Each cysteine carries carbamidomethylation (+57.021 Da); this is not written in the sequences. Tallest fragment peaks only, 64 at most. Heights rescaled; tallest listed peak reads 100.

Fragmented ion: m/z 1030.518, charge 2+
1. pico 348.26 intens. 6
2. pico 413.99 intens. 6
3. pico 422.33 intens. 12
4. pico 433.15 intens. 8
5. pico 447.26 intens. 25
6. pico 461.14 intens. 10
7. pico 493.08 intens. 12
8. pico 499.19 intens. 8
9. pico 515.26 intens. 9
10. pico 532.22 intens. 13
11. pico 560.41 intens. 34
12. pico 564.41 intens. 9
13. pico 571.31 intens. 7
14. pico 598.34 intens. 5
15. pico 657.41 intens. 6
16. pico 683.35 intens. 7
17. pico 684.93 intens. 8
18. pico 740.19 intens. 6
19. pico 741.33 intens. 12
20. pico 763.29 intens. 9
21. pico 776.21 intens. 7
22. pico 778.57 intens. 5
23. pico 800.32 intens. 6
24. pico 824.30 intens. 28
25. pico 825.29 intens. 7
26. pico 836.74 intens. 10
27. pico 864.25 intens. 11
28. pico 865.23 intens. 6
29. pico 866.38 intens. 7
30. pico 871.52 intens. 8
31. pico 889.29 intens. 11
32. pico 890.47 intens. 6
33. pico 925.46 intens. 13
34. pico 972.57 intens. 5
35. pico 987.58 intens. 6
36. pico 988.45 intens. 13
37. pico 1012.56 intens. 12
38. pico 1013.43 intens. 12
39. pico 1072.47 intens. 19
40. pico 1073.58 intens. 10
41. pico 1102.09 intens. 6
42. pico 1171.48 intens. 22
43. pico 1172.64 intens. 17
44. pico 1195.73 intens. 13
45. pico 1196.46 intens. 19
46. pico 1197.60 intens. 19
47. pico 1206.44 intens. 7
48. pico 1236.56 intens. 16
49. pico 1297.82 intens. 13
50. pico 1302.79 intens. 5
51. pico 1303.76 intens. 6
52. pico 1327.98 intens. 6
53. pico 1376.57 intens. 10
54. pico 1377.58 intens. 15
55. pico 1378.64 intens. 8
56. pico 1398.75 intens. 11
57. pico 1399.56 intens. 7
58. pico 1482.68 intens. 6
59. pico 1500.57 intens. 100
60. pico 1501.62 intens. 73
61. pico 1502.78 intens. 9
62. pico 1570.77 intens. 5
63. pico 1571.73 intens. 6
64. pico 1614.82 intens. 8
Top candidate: AFEVLPTMVM(ox)TPYAAFQK
Assignment confidence: almost certain
PTMs: oxidation on M10
Monoisotopic mass: 2059.0159 Da
Matched intensity: 57%
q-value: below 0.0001
Stretches of unproven order: A1-E3, T7-M8, P12-Y13, F16-K18
What each peak is: 348.26 is b(3), 422.33 is y(3), 447.26 is b(4), 493.08 is y(4), 532.22 is a(5), 560.41 is b(5), 564.41 is y(5), 657.41 is b(6), 740.19 is b(7)-H2O, 824.30 is y(7), 825.29 is y(7) isotope, 871.52 is b(8)-H2O, 889.29 is b(8), 890.47 is b(8) isotope, 925.46 is y(8), 988.45 is b(9), 1072.47 is y(9), 1073.58 is y(9) isotope, 1171.48 is y(10), 1172.64 is y(10) isotope, 1236.56 is b(11), 1482.68 is y(13)-H2O, 1500.57 is y(13), 1501.62 is y(13) isotope

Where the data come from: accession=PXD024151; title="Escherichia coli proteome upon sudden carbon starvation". Species sampled: Escherichia coli. The sample: material: cells. The digestion used trypsin. Acquisition details: instrument LTQ Orbitrap Elite, fragmentation CID. MS2 resolution: low (0.5 m/z tolerance).